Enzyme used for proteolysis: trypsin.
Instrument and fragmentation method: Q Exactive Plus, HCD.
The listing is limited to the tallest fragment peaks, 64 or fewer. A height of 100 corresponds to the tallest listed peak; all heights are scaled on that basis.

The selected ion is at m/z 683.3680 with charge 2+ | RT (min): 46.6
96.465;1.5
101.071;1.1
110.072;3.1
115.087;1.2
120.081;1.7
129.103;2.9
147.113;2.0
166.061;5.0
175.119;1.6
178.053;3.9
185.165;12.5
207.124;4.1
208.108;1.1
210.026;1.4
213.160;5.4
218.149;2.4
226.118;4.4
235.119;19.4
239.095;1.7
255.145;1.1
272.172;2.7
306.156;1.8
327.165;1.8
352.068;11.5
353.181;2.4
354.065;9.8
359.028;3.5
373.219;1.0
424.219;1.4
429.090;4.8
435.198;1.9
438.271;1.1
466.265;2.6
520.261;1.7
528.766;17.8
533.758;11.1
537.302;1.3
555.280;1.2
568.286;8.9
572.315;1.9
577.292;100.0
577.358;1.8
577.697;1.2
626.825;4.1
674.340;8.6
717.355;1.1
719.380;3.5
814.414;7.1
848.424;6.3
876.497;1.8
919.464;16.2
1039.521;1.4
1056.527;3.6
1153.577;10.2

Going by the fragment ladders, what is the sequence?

The 2+ precursor ion, m/z 683.3680, has neutral mass 1364.721 Da.

y series, read from the C-terminus, beginning at water plus a proton (19.018):
y1 175.119: +156.101 = R
y2 272.172: +97.053 = P
y3 373.219: +101.047 = T
y5 572.315: +199.096 = possibly A + Q
y6 719.380: +147.065 = F
y7 848.424: +129.044 = E
y8 919.464: +71.040 = A
y9 1056.527: +137.063 = H
y10 1153.577: +97.050 = P
The whole peptide (MH+) lies 212.15 above the last y ion, matching possibly L/I + V

These singly charged ions give only part of the sequence: <212.15>PHAEF<199.096>TPR.

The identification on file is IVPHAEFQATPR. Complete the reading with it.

Gap 212.15 -> IV (212.152)
Gap 199.096 -> QA (199.096)
Peptide mass: 1364.720 Da (calculated).

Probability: 99%
Ion assignments: imm Q at 101.071, imm H at 110.072, imm F at 120.081, y1 at 175.119, a2 at 185.165, int PH-CO at 207.124, b2 at 213.160, int PH at 235.119, y2-NH3 at 255.145, y2 at 272.172, int PHA at 306.156, y3 at 373.219, int PHAE at 435.198, y9^2+ at 528.766, y10-H2O^2+ at 568.286, y5 at 572.315, y10^2+ at 577.292, y11^2+ at 626.825, y6 at 719.380, y7 at 848.424, y8 at 919.464, y9 at 1056.527, y10 at 1153.577